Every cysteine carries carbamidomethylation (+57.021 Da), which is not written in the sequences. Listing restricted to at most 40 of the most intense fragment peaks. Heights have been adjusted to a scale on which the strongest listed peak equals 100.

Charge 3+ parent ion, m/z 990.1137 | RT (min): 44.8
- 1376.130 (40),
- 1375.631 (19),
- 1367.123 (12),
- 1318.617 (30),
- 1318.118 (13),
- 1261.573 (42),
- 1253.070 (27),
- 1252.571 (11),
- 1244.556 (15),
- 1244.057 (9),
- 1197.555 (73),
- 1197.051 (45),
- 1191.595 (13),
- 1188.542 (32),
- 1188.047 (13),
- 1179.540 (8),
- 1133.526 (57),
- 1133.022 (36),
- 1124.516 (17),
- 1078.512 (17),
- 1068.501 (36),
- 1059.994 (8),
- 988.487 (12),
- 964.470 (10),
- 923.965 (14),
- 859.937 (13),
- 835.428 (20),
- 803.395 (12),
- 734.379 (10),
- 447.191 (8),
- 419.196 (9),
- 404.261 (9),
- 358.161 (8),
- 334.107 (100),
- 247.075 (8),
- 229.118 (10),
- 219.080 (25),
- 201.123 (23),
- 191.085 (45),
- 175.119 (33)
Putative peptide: SMDLEQECEQLREELNETNSETKR 99%
Mods: only the fixed ones; Chemical formula: C117H194N36O50S2; Calculated monoisotopic mass: 2967.3186 Da; Cleavages seen: 17 of 23; Protein: DNA-directed RNA polymerase subunit beta' (rpoC, P0A8T8); Species: Escherichia coli; Residues the ladder does not order: S1-M2, R12-E14, N19-E21, T22-K23
Peak annotations: 175.119 [y1+] | 191.085 [a2+] | 201.123 [int. DL-CO] | 219.080 [b2+] | 229.118 [int. DL] | 247.075 [int. MD] | 334.107 [b3+] | 358.161 [int. DLE] | 404.261 [y3+] | 419.196 [a4+] | 447.191 [b4+] | 734.379 [y6+] | 803.395 [y13++] | 835.428 [y7+] | 859.937 [y14++] | 923.965 [y15++] | 964.470 [y8+] | 988.487 [y16++] | 1059.994 [y17-NH3++] | 1068.501 [y17++] | 1078.512 [y9+] | 1124.516 [y18-NH3++] | 1133.022 [y18++] | 1133.526 [y18++ isotope] | 1188.047 [y19-H2O++] | 1188.542 [y19-NH3++] | 1191.595 [y10+] | 1197.051 [y19++] | 1197.555 [y19++ isotope] | 1252.571 [y20-H2O++] | 1253.070 [y20-NH3++] | 1261.573 [y20++] | 1318.118 [y21++] | 1318.617 [y21++ isotope] | 1367.123 [y22-NH3++] | 1375.631 [y22++] | 1376.130 [y22++ isotope]

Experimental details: Sample from Escherichia coli. Sample conditions: run type: fraction series; strain: K12; material: affinity pull-down eluate from cell lysate; genotype: SPA-tagged yacL; treatment: anti-FLAG pull-down, bait YacL; extract: sulfo-SDA crosslinked tryptic peptides, peptide size exclusion fraction; fraction: SEC fraction 08. Proteolysis: trypsin. Spectra were acquired on Orbitrap Fusion Lumos.